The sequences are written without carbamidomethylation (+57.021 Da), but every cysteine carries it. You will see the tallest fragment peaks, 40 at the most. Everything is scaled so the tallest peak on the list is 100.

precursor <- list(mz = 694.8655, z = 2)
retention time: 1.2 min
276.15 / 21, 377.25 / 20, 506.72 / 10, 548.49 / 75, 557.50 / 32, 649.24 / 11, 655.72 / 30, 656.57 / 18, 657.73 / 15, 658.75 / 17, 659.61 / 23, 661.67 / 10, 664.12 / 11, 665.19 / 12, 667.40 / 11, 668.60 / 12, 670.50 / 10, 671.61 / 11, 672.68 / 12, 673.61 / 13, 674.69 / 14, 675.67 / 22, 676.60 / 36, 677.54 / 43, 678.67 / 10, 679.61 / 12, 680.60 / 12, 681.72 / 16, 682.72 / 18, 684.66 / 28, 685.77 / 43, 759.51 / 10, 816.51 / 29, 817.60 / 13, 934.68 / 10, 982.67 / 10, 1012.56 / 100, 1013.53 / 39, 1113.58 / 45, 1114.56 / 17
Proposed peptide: FQTPVGPWSLTR, 0.90
Modified residues: none
Molecular formula: C65H97N17O17
Theoretical neutral mass: 1387.7248 Da
Precursor error: -6.0 ppm
Matched intensity: 50%
Backbone bonds with an ion: 4 of 11
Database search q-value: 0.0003
Order not fixed by the main ion series: F1-Q2, P4-V5, P7-R12
Ion assignments:
* 276.15 = b2 or y2
* 377.25 = b3
* 506.72 = y9²⁺
* 548.49 = y10-H2O²⁺
* 557.50 = y10²⁺
* 685.77 = parent-H2O²⁺
* 759.51 = y6
* 816.51 = y7
* 817.60 = y7 iso1
* 1012.56 = y9
* 1013.53 = y9 iso1
* 1113.58 = y10
* 1114.56 = y10 iso1

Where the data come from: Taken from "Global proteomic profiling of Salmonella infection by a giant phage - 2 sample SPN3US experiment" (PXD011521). Enzymatic digestion was performed using trypsin. Spectra from LTQ Orbitrap Velos. Fragment m/z values are accurate only to about 0.5.